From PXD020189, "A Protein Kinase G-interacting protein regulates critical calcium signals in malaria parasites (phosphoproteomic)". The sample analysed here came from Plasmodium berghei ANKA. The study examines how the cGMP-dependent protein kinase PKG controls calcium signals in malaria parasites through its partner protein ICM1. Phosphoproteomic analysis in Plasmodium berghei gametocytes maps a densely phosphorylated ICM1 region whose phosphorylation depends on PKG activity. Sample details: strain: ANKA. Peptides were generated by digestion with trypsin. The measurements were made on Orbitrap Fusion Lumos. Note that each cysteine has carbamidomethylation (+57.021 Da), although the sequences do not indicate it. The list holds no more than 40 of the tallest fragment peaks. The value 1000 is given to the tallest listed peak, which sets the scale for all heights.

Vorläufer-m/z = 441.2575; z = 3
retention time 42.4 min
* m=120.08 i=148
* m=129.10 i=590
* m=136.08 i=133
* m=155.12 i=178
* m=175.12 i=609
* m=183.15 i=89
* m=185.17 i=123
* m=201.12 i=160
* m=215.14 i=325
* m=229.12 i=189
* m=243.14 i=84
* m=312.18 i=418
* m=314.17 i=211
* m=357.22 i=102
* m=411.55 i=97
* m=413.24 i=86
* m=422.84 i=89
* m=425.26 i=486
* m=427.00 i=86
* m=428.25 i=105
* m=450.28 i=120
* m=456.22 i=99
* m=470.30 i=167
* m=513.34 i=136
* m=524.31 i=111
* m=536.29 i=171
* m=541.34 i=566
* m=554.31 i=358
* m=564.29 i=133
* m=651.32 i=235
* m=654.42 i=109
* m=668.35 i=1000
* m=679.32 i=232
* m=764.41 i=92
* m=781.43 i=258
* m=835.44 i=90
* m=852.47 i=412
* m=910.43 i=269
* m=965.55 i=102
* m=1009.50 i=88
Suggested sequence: KVEIAINELHR, confident
Monoisotopic mass: 1320.7514 Da
Explained intensity: 72%
Cleavages seen: 8 of 10
Organism: Plasmodium berghei
Precursor neutral mass: 1320.751 Da
Order taken from the database: K1-E3
Annotated peaks:
y5 668.35
y1 175.12
b5 541.34
y3 425.26
y2 312.18
y7 852.47
y4 554.31
internal EI-28 215.14
y6 781.43
y5-17 651.32
internal EIA 314.17
internal VE 229.12
y4-18 536.29
b4 470.30
internal VE-28 201.12
a5 513.34
b5-17 524.31
b6 654.42
b3 357.22
y8 965.55
y6-17 764.41
y7-17 835.44
internal VEIA 413.24
internal EI 243.14